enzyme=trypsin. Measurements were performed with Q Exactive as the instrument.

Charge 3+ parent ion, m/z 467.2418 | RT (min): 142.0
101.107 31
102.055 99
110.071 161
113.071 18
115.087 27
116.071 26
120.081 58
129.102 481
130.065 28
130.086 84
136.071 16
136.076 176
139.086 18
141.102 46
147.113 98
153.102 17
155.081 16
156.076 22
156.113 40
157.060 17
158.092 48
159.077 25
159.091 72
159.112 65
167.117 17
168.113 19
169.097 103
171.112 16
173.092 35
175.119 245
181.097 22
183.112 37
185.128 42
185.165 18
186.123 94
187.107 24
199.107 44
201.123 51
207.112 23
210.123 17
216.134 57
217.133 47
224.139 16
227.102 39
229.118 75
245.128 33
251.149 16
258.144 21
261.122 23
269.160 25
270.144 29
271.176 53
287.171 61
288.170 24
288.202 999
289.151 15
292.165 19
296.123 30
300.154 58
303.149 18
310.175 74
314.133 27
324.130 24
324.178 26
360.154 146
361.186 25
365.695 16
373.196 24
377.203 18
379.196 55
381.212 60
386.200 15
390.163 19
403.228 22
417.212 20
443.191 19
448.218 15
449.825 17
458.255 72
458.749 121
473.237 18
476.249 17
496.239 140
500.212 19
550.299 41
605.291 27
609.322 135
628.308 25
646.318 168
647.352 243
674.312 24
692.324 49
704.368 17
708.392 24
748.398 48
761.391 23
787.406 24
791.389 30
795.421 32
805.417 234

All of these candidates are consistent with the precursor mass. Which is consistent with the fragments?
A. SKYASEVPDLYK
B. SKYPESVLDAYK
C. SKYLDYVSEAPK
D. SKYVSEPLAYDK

B (SKYPESVLDAYK).

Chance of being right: 0.99
Annotation: y1-H2O = 129.102; imm(Y) = 136.076; y4 = 496.239; y5 = 609.322; imm(E) = 102.055; y1 = 147.113; y1-NH3 = 130.086; y2 = 310.175; y3 = 381.212; b2 = 216.134; b3 = 379.196; b6 = 692.324; b2-NH3 = 199.107; y7 = 795.421; imm(K) = 101.107; b7 = 791.389; b5 = 605.291; b3-H2O = 361.186; b6-H2O = 674.312; y6 = 708.392; b3-H2O²⁺ = 181.097; y2-H2O = 292.165; b5²⁺ = 303.149; b4 = 476.249
Apparently also in the isolation window: KGTPFDIR [z=2] - y1 = 175.119; b2 = 186.123; b3 = 287.171; y2 = 288.202; y3 = 403.228; y4 = 550.299; b6 = 646.318; y5 = 647.352; y6 = 748.398; y7 = 805.417